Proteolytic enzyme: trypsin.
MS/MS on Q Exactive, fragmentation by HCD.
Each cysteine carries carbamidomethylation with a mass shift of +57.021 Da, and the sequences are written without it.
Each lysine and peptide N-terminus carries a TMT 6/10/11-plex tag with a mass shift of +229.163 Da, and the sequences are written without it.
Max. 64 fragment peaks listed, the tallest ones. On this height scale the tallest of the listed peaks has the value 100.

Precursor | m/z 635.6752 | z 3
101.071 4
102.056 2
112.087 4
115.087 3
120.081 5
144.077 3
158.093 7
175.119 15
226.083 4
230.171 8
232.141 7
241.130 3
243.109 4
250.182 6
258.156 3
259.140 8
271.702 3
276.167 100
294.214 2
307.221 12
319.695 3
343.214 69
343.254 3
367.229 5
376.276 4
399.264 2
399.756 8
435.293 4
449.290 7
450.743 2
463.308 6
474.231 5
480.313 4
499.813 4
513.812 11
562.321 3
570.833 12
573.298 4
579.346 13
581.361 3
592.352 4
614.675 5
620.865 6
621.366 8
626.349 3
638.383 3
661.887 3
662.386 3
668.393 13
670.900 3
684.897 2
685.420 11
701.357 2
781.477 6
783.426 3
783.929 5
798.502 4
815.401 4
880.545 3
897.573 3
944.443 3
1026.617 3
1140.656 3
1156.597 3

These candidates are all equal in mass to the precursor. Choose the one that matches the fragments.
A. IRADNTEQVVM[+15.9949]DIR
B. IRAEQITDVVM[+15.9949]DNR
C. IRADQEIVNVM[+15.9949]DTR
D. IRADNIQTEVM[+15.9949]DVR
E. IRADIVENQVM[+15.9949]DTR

IRADIVENQVM[+15.9949]DTR, listed as E. How many b and y ions match? 5 for A, 3 for B, 6 for C, 5 for D and 14 for E.

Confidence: 99%
Peak labels: {"y1": 175.119, "y2": 276.167, "b1": 343.254, "b2²⁺": 250.182, "b4": 685.420, "b4²⁺": 343.214, "b5": 798.502, "b5²⁺": 399.756, "b6": 897.573, "b6²⁺": 449.290, "b7": 1026.617, "b7²⁺": 513.812, "b8": 1140.656, "b8²⁺": 570.833, "y1-NH3": 158.093, "y2-H2O": 258.156, "y2-NH3": 259.140, "y4-CH4SO": 474.231, "y5-CH4SO": 573.298, "y6-CH4SO": 701.357, "y7-CH4SO": 815.401, "y8-CH4SO": 944.443, "y10-CH4SO": 1156.597, "b4-NH3": 668.393, "b5-NH3": 781.477, "b6-NH3": 880.545, "b8-NH3²⁺": 562.321, "b9-NH3²⁺": 626.349, "int NQ": 243.109, "imm(Q)": 101.071, "imm(E)": 102.056, "imm(R-NH3)": 112.087, "tag ion": 230.171}